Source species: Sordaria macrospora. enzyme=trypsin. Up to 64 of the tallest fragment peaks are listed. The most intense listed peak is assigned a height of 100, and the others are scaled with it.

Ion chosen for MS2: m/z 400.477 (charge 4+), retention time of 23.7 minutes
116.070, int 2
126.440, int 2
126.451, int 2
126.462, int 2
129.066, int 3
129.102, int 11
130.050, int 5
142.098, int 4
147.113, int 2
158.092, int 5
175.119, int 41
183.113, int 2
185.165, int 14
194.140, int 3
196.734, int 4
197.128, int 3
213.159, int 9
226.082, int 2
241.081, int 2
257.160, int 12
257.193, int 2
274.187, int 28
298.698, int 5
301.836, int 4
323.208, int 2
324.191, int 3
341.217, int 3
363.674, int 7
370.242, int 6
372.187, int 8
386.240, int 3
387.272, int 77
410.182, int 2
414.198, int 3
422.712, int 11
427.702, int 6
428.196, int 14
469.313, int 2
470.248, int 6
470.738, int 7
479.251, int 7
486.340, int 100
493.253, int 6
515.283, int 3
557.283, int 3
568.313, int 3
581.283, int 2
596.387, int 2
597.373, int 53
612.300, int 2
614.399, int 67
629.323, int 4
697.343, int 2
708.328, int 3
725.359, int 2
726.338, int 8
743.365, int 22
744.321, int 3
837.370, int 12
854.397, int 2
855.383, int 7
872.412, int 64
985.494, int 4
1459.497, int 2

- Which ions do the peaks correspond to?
  b2++: 129.102
y1-NH3: 158.092
y1: 175.119
internal-VL-CO: 185.165
y3++: 194.140
internal-VL: 213.159
y2-NH3: 257.160
y2: 274.187
internal-LQV: 341.217
b7-NH3++: 363.674
y3-NH3: 370.242
b7++: 372.187
b3: 386.240
y3: 387.272
internal-GNEL: 414.198
b8-H2O++: 427.702
b8-NH3++: 428.196
y4-NH3: 469.313
y4: 486.340
b9++: 493.253
b4: 515.283
b10++: 557.283
y5-NH3: 597.373
b6-NH3: 612.300
y5: 614.399
b6: 629.323
b7-H2O: 725.359
b7-NH3: 726.338
b7: 743.365
b8-H2O: 854.397
b8-NH3: 855.383
b8: 872.412
b9: 985.494

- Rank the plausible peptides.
  1. KKEEGGNELQVLVR	firm, 99%

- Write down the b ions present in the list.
  b2, b3, b4, b6, b7, b8, b9 and b10.

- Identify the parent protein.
  Glycoside hydrolase family 2 protein (SMACR_00262, A0A8S9A1G0), residues 230 to 243.

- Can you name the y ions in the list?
  y1, y2, y3, y4 and y5.

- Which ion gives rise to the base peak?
  m/z 486.340, ion y4, the last 4 residues (VLVR), charge 1+.